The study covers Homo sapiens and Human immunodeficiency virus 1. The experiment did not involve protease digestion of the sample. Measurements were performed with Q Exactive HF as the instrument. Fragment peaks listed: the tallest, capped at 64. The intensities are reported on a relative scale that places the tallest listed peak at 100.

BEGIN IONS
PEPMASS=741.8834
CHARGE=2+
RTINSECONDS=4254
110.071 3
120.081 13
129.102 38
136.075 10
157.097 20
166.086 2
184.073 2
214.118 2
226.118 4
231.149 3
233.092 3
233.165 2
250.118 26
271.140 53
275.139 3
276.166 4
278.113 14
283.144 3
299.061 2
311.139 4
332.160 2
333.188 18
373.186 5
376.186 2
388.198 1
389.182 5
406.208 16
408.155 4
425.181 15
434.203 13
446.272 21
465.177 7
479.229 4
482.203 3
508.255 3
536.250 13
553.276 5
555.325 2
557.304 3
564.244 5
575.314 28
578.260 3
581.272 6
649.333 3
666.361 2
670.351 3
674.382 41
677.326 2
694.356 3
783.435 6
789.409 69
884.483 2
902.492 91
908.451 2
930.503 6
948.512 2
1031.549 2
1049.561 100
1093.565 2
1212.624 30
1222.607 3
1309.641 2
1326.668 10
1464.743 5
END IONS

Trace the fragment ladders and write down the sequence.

A neutral mass of 1481.752 Da follows from the precursor at m/z 741.8834 with charge 2+.

From a start of water plus a proton (19.018), the y ions read from the C-terminal end:
y2 276.166: +257.148 = possibly E + K, or R + T (order not shown)
y3 333.188: +57.022 = G
y4 446.272: +113.084 = L/I
y5 575.314: +129.042 = E
y6 674.382: +99.068 = V
y7 789.409: +115.027 = D
y8 902.492: +113.083 = L/I
y9 1049.561: +147.069 = F
y10 1212.624: +163.063 = Y
y11 1326.668: +114.044 = N
Mass difference, last y ion to MH+: 156.09 = possibly R, or G + V (order not shown)

The b ions, taken from the N-terminus, build up from a proton (1.007):
b 157.097: +156.090 = possibly R, or G + V (order not shown)
b 271.140: +114.043 = N
b 434.203: +163.063 = Y
b 581.272: +147.069 = F
b 694.356: +113.084 = L/I
b 908.451: +214.095 = possibly D + V (order not shown)

Together the steps give <gap 156.090>NYFLDVELG<gap 257.148>, with each open stretch written as its mass. I and L are not distinguished.

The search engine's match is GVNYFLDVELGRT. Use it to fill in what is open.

GV accounts for the 156.090 gap (calc. 156.090).
RT accounts for the 257.148 gap (calc. 257.149).
Whole peptide: calculated 1481.751 Da, measured 1481.752.

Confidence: 99%
Peak annotations: 1049.561: y9, 902.492: y8, 789.409: y7, 271.140: b3, 674.382: y6, 129.102: a2, 1212.624: y10, 575.314: y5, 250.118: internal NY-CO, 446.272: y4, 157.097: b2, 333.188: y3, 406.208: a4, 425.181: internal NYF, 278.113: internal NY, 120.081: immonium F, 434.203: b4, 136.075: immonium Y, 1326.668: y11, 581.272: b5, 553.276: a5, 564.244: b5-NH3, 311.139: internal YF, 276.166: y2, 694.356: b6, 283.144: internal YF-CO, 557.304: y5-H2O, 884.483: y8-H2O, 1031.549: y9-H2O, 666.361: a6, 1309.641: y11-NH3, 214.118: internal VN, 376.186: internal FLD, 677.326: b6-NH3, 908.451: b8